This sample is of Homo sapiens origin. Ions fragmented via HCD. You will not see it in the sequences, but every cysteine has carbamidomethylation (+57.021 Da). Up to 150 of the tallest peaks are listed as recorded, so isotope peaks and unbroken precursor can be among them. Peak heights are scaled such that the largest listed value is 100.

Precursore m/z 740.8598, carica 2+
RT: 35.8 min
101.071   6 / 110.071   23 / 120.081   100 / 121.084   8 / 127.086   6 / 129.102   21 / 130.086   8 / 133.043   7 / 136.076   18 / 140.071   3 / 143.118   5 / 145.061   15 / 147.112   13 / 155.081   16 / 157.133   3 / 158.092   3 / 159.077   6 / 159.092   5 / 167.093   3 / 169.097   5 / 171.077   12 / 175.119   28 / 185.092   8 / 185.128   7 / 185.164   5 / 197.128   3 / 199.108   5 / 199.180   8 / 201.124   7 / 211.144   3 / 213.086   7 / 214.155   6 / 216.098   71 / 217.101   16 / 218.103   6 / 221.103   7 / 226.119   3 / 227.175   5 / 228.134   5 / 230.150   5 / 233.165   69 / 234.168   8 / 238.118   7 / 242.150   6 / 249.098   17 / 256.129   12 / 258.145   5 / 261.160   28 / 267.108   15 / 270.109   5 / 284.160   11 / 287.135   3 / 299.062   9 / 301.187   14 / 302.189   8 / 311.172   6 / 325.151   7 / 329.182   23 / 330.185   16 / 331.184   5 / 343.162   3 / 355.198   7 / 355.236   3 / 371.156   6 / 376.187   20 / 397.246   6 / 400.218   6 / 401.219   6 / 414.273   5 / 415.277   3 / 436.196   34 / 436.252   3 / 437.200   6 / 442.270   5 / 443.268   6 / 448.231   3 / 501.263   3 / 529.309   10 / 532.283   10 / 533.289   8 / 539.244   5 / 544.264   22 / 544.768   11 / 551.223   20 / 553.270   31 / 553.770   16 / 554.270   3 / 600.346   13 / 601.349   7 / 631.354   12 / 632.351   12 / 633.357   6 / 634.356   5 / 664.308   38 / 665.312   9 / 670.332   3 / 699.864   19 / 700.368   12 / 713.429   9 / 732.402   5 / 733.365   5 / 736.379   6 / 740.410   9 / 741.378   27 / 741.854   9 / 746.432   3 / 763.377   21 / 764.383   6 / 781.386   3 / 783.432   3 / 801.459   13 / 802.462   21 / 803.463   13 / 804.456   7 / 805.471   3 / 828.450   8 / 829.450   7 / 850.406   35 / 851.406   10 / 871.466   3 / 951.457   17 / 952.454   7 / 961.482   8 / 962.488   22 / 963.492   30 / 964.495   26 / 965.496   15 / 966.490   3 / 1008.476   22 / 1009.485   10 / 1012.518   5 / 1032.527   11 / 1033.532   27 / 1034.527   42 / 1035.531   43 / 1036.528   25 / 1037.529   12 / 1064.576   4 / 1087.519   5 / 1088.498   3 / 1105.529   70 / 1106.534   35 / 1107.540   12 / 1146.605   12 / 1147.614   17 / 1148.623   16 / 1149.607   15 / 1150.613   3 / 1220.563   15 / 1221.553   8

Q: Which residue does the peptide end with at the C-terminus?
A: R = arginine.

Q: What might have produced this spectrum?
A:
1. FLDPGTSVLDTCR [very high, 99%]

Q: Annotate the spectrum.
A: F immonium 120.081, F immonium 13C 121.084, C(cam) immonium 133.043, y_1-NH3 158.092, y_1 175.119, a_2 233.165, a_2 13C 234.168, internal PGT-H2O 238.118, internal PGT 256.129, b_2 261.160, internal DPG 270.109, internal PGTS 343.162, internal DPGT 371.156, b_3 376.187, y_3 436.196, y_3 13C 437.200, y_10-H2O^2 544.264, y_10-H2O^2 13C 544.768, y_4 551.223, y_10^2 553.270, y_10^2 13C 553.770, y_10^2 13C2 554.270, y_5 664.308, y_5 13C 665.312, y_6 763.377, y_6 13C 764.383, y_7 850.406, y_7 13C 851.406, y_8 951.457, y_8 13C 952.454, y_9 1008.476, y_9 13C 1009.485, y_10-H2O 1087.519, y_10-NH3 1088.498, y_10 1105.529, y_10 13C 1106.534, y_10 13C2 1107.540, y_11 1220.563

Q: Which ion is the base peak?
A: The peak at m/z 120.081 comes from F immonium, that is, the immonium ion of phenylalanine.

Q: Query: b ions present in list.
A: b2 and b3.

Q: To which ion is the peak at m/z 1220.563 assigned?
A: The identity of the m/z 1220.563 peak is y_11: the last 11 residues (DPGTSVLDTCR), charge 1+.

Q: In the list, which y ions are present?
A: y1, y3, y4, y5, y6, y7, y8, y9, y10 and y11.